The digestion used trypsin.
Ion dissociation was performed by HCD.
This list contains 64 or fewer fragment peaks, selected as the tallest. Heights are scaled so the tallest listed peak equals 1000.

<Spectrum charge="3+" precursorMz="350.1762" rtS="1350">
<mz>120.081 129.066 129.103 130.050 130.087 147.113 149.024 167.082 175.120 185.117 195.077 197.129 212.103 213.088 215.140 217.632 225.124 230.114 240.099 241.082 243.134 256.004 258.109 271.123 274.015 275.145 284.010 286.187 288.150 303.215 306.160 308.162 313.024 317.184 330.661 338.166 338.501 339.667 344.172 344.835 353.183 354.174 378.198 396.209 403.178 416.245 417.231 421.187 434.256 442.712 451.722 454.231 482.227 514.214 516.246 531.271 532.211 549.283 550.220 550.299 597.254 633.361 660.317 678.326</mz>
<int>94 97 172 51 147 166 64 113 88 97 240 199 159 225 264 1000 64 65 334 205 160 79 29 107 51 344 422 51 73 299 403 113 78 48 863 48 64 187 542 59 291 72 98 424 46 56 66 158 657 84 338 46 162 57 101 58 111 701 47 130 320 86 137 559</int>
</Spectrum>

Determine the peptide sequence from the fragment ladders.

At charge 3+, a precursor m/z of 350.1762 gives a neutral mass of 1047.507 Da.

y-ion series, C-terminus onward, starting at 19.018 (water plus a proton):
y1 147.113: +128.095 = K
y2 303.215: +156.102 = R
y3 434.256: +131.041 = M
y4 549.283: +115.027 = D
y5 678.326: +129.043 = E
The last y ion falls 370.19 short of MH+, which corresponds to a gap that this step does not resolve

That gives [gap 370.19]EDMRK; these steps do not settle the rest.

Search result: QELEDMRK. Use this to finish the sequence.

- QEL: calculated 370.185, observed 370.19
The peptide's calculated mass is 1047.502 Da.

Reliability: 99%
Labelled peaks: 129.103 [y1-H2O], 130.087 [y1-NH3], 147.113 [y1], 215.140 [internal EL-CO], 217.632 [y3(2+)], 225.124 [internal EL-H2O], 230.114 [a2], 240.099 [b2-H2O], 241.082 [b2-NH3], 243.134 [internal EL], 258.109 [b2], 275.145 [y4(2+)], 286.187 [y2-NH3], 288.150 [internal MR], 303.215 [y2], 330.661 [y5-H2O(2+)], 339.667 [y5(2+)], 344.172 [precursor-H2O(3+)], 353.183 [b3-H2O], 396.209 [y6(2+)], 403.178 [internal DMR], 416.245 [y3-H2O], 417.231 [y3-NH3], 434.256 [y3], 451.722 [y7-H2O(2+)], 482.227 [b4-H2O], 531.271 [y4-H2O], 549.283 [y4], 597.254 [b5-H2O], 660.317 [y5-H2O], 678.326 [y5]